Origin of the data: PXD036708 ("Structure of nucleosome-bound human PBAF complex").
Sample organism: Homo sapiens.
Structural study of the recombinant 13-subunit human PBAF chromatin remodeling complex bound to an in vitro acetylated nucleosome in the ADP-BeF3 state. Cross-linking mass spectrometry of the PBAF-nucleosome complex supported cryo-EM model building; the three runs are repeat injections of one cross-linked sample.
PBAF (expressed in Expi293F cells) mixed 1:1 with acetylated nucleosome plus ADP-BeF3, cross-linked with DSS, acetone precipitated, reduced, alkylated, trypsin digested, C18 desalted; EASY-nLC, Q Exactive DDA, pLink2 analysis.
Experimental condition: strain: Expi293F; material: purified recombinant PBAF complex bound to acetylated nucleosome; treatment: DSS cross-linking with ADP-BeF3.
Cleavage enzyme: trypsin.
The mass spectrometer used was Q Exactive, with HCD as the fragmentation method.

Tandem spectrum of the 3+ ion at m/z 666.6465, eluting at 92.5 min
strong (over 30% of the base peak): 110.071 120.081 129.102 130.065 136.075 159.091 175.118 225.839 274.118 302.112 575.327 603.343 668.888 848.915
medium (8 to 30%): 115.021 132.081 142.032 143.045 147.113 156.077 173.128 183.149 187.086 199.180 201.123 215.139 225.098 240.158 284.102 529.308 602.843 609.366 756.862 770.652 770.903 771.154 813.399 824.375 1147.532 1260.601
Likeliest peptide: DWALN[Deamidated]HLDDNEVWITR - 0.85
PTMs: deamidation on N5
Elemental formula: C89H128N24O29
Error: -5.1 ppm
Share of listed intensity explained: 37%
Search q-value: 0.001
Protein match: Actin-related protein 5 (ACTR5, Q9H9F9)
Location: 539-554
Residues the ladder does not order: D1-W2, N5-L7, D8-V12, W13-T15
Peaks accounted for: 110.071 = immonium H, 274.118 = a2, 175.118 = y1, 159.091 = immonium W, 848.915 = y14++, 575.327 = y4, 302.112 = b2, 813.399 = y13++, 284.102 = b2-H2O, 1147.532 = y9, 756.862 = y12++